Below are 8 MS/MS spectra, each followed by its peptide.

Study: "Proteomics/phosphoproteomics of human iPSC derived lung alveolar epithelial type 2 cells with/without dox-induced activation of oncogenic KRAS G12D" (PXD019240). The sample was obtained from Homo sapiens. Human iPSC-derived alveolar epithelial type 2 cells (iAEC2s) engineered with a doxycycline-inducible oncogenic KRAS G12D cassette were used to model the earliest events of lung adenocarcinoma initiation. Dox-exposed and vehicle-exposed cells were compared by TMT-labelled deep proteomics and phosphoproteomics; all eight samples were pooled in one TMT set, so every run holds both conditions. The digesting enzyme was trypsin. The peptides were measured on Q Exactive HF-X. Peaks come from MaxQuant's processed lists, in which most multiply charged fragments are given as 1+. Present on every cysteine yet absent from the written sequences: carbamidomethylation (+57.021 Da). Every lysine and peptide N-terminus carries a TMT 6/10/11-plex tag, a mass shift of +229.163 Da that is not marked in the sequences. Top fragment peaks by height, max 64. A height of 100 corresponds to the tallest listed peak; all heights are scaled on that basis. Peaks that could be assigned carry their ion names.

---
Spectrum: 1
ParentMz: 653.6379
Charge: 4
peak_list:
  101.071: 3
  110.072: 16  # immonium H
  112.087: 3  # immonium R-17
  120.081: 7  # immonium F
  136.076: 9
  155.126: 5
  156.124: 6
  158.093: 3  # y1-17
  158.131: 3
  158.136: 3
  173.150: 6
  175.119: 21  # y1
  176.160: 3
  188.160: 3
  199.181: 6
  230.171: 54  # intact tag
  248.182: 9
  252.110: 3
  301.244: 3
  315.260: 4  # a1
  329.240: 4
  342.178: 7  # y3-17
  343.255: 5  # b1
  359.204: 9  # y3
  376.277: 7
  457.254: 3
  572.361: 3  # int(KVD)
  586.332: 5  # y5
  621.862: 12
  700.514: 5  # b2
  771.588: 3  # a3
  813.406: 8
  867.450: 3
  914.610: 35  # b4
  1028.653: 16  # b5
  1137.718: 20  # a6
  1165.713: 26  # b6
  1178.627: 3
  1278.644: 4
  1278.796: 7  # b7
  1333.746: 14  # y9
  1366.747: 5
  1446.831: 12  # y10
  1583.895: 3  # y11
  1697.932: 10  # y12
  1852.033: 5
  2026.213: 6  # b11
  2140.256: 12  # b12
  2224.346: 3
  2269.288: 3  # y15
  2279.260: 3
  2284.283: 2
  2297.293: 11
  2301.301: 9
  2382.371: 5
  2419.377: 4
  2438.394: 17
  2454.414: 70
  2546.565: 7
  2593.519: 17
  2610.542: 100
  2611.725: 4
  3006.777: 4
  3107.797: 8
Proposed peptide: IKVDNHLFNKENLPSR
Match confidence: 99%
Mass error: +0.4 ppm

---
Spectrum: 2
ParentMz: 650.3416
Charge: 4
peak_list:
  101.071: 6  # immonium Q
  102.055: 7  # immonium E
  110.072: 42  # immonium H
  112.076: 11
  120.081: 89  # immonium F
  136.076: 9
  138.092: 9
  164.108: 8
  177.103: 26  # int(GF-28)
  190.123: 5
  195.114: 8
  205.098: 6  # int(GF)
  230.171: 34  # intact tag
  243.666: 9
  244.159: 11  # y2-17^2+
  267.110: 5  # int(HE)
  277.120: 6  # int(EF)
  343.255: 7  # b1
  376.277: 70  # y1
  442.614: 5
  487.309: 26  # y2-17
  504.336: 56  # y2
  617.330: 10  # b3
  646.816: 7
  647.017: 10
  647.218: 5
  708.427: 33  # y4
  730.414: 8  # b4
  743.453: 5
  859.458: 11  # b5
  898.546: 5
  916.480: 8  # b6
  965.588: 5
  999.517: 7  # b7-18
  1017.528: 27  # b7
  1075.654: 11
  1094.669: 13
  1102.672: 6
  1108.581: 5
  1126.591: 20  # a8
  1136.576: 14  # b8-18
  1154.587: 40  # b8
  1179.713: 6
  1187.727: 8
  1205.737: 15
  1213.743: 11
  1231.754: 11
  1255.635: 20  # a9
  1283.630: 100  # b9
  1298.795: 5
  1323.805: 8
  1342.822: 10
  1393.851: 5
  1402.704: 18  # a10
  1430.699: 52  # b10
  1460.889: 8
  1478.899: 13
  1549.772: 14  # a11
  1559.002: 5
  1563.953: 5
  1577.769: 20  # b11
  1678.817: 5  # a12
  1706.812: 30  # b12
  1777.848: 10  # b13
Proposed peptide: INCLEGTHEFFEAIGFQK
Match confidence: 99%
Mass error: +0.7 ppm

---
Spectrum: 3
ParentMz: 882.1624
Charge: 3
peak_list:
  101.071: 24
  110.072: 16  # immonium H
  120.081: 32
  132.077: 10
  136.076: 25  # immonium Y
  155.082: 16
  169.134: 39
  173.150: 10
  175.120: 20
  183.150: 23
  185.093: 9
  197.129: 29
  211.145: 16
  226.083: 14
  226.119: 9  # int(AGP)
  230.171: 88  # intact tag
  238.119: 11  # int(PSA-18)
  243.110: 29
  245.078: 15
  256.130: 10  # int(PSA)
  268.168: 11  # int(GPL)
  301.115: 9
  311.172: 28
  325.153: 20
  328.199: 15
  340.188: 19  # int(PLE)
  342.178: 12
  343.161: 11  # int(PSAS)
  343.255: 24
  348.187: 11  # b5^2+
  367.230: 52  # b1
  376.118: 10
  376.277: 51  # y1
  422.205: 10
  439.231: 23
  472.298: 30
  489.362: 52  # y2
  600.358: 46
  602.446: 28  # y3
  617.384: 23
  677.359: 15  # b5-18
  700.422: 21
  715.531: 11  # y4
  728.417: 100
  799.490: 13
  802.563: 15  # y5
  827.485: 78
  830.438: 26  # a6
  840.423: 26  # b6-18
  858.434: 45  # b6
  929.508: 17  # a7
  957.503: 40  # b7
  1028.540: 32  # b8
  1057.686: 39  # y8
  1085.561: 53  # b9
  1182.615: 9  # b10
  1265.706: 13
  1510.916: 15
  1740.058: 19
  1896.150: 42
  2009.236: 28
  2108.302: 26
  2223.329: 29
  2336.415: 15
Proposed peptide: HPGSSYVAGPLEYPSASLILK
Match confidence: 99%
Mass error: -0.9 ppm

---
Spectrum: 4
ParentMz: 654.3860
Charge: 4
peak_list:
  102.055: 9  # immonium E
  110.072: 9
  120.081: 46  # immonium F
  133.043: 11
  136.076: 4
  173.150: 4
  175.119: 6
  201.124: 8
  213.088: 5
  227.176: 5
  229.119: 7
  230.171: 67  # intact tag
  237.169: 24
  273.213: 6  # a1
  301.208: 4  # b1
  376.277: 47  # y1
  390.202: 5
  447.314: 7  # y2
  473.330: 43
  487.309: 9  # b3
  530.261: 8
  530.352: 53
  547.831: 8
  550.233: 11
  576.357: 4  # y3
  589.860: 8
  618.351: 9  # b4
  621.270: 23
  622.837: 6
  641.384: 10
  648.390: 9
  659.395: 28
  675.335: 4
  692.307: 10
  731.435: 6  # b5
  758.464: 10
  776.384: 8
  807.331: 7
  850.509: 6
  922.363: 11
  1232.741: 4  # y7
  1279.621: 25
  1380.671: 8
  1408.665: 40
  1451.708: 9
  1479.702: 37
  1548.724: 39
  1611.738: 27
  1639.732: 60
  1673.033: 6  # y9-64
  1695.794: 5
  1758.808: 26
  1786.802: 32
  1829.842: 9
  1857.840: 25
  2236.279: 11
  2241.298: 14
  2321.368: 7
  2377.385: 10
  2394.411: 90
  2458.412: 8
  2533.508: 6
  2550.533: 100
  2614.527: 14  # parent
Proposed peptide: ASVMLFM[+15.9949]KGNKQEAK
Match confidence: 90%
Mass error: -0.3 ppm

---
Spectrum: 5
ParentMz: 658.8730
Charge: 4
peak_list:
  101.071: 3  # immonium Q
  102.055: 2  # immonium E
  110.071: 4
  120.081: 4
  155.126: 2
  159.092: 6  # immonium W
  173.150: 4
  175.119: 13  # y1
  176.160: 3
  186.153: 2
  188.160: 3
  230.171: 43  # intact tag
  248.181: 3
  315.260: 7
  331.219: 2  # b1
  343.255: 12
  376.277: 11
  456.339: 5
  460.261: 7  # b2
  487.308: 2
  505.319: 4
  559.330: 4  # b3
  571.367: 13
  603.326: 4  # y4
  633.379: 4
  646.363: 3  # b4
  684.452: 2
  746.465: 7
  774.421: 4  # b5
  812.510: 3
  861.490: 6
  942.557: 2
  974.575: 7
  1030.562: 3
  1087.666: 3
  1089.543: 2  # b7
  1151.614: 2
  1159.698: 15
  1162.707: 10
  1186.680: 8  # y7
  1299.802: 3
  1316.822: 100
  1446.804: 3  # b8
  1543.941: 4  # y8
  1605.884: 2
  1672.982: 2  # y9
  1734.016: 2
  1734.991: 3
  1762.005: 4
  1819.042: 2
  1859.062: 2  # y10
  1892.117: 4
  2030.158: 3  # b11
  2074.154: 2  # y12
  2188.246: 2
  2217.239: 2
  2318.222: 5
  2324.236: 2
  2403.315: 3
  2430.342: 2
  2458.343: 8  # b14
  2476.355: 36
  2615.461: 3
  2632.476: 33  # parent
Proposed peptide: TEVSQWEKPKEWLER
Match confidence: 99%
Mass error: -0.0 ppm

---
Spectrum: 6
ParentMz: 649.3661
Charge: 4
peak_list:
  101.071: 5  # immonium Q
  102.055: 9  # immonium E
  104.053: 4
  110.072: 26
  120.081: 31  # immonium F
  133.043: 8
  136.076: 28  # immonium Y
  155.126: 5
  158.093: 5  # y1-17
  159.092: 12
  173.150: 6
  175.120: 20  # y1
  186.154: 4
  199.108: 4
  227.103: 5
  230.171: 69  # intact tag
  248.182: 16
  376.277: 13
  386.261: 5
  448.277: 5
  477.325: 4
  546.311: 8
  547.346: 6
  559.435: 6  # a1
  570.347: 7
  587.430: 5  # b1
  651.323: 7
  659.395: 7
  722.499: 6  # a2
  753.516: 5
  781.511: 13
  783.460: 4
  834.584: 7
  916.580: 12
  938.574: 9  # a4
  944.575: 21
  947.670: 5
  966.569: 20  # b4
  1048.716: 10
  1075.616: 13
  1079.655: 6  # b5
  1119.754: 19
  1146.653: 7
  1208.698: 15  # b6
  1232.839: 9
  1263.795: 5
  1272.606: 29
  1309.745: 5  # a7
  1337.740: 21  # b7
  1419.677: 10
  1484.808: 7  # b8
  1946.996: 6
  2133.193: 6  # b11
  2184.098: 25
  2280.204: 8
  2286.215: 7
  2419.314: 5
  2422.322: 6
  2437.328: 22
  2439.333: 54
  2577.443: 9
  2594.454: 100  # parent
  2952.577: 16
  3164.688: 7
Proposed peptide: KYSEIEEFYQKLSSR
Match confidence: 99%
Mass error: -0.3 ppm

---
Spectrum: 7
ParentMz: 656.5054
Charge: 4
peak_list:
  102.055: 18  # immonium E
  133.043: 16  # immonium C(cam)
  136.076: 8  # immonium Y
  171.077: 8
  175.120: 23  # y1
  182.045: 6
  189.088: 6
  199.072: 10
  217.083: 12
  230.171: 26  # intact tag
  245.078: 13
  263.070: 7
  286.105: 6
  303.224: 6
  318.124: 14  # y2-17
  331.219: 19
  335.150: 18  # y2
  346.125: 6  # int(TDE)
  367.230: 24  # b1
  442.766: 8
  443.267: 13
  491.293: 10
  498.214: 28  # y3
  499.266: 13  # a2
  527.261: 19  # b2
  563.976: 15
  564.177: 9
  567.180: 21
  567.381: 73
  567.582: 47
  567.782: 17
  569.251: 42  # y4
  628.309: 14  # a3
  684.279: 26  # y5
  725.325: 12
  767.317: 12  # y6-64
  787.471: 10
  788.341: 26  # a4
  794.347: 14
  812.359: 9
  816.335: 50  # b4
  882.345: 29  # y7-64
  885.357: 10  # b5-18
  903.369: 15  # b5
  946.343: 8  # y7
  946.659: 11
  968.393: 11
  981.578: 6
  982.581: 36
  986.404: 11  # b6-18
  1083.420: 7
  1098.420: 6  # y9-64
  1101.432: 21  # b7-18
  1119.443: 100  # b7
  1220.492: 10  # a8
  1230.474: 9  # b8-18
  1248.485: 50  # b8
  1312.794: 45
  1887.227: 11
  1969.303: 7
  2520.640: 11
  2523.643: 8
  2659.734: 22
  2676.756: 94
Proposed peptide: HCECSTDEVNSEDM[+15.9949]DAYCR
Match confidence: 99%
Mass error: -0.2 ppm

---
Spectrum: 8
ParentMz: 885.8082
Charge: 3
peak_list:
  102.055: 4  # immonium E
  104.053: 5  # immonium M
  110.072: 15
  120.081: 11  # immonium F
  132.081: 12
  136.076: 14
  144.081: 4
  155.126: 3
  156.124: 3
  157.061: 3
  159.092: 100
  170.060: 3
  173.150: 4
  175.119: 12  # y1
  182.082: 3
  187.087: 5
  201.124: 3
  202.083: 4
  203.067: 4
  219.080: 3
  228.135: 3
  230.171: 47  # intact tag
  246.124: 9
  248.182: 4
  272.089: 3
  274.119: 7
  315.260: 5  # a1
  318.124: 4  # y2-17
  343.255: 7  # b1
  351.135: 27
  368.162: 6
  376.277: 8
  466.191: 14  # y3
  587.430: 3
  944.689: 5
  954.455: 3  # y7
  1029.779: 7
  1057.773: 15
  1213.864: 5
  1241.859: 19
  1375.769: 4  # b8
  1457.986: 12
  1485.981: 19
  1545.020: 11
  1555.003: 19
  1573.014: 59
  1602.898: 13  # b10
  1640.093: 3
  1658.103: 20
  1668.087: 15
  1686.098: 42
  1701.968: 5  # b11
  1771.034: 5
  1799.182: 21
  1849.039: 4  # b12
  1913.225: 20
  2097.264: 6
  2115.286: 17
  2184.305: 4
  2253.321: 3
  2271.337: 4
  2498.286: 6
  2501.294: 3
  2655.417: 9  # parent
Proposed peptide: LMQEKETGLNVFLLDMCR
Match confidence: 90%
Mass error: +1.0 ppm